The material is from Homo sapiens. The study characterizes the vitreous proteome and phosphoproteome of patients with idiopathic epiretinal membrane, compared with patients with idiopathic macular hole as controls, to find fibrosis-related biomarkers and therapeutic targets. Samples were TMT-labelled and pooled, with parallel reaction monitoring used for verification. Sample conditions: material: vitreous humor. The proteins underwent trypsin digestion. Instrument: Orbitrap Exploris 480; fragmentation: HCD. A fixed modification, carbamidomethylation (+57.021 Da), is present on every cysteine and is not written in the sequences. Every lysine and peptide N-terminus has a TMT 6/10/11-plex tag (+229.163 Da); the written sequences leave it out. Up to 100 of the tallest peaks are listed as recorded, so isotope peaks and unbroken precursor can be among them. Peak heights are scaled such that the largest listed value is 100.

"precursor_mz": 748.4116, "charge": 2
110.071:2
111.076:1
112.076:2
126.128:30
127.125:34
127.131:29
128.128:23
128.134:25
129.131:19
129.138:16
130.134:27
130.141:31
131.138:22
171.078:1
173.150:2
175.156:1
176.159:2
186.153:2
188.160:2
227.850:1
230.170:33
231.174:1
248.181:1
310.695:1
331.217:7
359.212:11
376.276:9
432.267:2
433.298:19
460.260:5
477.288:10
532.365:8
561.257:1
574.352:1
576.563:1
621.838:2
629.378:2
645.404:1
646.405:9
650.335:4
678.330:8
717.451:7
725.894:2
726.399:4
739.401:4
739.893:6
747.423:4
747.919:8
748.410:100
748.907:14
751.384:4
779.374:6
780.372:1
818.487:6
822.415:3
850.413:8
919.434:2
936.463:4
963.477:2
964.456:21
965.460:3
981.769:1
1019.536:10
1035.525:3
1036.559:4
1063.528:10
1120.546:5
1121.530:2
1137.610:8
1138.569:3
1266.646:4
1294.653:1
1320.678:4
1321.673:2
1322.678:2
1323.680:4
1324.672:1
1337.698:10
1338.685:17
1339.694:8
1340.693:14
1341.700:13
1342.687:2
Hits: {"ETW[Dioxidation]TANVGK": 0.90}
Formula: C60[13C]8H108N14[15N]2O21
Protein match: Prothrombin (F2, P00734)
Protein positions: 509-517
Protein's organism: Homo sapiens
Neutral mass: 1494.809 Da
Peak assignments: 376.276 is y1, 433.298 is y2, 532.365 is y3, 646.405 is y4, 717.451 is y5, 818.487 is y6, 1036.559 is y7, 1137.610 is y8, 359.212 is b1, 460.260 is b2, 678.330 is b3, 779.374 is b4, 850.413 is b5, 964.456 is b6, 1063.528 is b7, 1120.546 is b8, 629.378 is y4-NH3, 1019.536 is y7-NH3, 331.217 is a1, 432.267 is a2, 650.335 is a3, 751.384 is a4, 822.415 is a5, 936.463 is a6, 1035.525 is a7, 739.401 is parent-H2O(2+), 739.893 is parent-NH3(2+), 748.410 is parent(2+), 230.170 is intact tag, 126.128 is reporter, 127.125 is reporter, 127.131 is reporter, 128.128 is reporter, 128.134 is reporter, 129.131 is reporter, 129.138 is reporter, 130.134 is reporter, 130.141 is reporter, 131.138 is reporter, 231.174 is intact tag M+1, 748.907 is parent(2+) M+1, 780.372 is b4 M+1, 965.460 is b6 M+1